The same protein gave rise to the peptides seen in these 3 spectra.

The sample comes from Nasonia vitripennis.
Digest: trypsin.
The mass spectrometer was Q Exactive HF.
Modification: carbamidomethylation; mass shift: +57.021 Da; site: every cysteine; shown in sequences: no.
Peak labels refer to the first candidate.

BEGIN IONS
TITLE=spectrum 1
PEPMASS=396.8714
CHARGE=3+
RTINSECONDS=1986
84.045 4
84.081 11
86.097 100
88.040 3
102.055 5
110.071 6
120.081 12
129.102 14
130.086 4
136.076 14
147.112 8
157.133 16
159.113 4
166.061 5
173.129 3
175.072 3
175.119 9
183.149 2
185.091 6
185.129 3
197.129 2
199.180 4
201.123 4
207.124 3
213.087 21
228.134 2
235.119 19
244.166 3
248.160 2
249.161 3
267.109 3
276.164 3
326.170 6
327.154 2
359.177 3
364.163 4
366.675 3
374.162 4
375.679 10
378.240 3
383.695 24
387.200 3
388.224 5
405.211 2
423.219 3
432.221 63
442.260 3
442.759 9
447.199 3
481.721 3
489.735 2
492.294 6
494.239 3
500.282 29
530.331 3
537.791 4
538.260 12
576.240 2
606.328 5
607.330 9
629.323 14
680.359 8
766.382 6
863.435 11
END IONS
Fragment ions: 86.097 imm. L/I, 432.221 y7 2+, 500.282 y4, 383.695 y6 2+, 213.087 internal PD, 235.119 internal PH, 629.323 y5, 538.260 y9 2+, 863.435 y7, 766.382 y6, 326.170 b3, 110.071 imm. H, 185.091 internal PD-CO, 102.055 imm. E, 84.045 imm. E-H2O, 364.163 internal PHE, 359.177 y9 3+, 88.040 imm. D, 207.124 internal PH-CO, 267.109 internal HE, 423.219 b4, 447.199 internal PDPH, 183.149 a2, 576.240 internal PDPHE, 405.211 b4-H2O, 489.735 y8 2+
Sequence: LPDPHEPRDI
Probability: 0.99
Not ruled out: nothing close

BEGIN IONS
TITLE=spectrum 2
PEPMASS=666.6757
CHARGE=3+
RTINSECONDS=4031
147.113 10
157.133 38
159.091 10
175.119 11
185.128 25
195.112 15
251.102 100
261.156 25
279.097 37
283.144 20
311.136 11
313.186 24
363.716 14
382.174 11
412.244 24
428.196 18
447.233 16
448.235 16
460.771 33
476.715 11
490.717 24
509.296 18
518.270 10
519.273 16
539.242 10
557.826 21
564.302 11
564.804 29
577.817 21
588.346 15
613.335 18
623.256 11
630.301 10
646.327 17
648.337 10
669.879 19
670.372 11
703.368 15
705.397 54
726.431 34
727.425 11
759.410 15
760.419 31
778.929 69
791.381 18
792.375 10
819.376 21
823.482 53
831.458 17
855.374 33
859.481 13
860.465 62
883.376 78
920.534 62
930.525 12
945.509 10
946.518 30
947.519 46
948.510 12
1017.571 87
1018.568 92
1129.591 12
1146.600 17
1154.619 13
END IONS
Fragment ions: 251.102 a2, 1018.568 y9 M+1, 1017.571 y9, 778.929 y14 2+, 860.465 y15 2+, 705.397 y13 2+, 279.097 b2, 577.817 y10 2+, 669.879 y12 2+, 613.335 y11 2+, 509.296 y9 2+, 831.458 y7, 588.346 y5, 703.368 y6, 1154.619 y10, 930.525 y8, 382.174 internal YFA, 175.119 y1, 648.337 b11 2+
Sequence: DYYFALAHSVKDNLVSR
Probability: 0.99
Not ruled out: nothing close
Likely also present: M[Oxidation]FGRDPYPPPPPPPFLR (3+), giving 623.256 b5, 726.431 y6, 823.482 y7, 883.376 b7, 920.534 y8

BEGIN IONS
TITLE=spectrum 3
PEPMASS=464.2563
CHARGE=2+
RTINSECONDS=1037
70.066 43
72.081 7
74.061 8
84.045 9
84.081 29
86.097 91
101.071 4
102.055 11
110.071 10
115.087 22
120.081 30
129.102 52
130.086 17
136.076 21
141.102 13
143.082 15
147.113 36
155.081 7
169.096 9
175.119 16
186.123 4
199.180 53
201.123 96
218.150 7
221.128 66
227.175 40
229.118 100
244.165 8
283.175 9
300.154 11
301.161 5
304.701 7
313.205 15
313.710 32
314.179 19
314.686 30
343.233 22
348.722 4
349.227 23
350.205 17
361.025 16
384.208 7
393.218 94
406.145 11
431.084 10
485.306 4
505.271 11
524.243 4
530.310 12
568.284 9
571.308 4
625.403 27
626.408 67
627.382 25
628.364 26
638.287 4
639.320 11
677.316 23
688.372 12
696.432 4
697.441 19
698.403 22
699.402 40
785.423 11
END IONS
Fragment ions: 201.123 y2-NH3, 393.218 y7 2+, 86.097 imm. L/I, 129.102 y1-H2O, 70.066 imm. P, 147.113 y1, 84.081 imm. K-NH3, 115.087 a2, 136.076 imm. Y, 130.086 y1-NH3, 143.082 b2, 688.372 y6, 785.423 y7, 639.320 internal PGYHLA, 110.071 imm. H, 568.284 internal PGYHL, 218.150 y2
Sequence: AAPGYHLAK
Probability: 0.95
Not ruled out: nothing close

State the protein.
Alpha-1,4 glucan phosphorylase (100117812, A0A7M7H8P1).

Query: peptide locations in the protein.
DYYFALAHSVKDNLVSR (51-67), AAPGYHLAK (610-618), LPDPHEPRDI (835-844).

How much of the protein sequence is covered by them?
Coverage 4% (36/844 residues).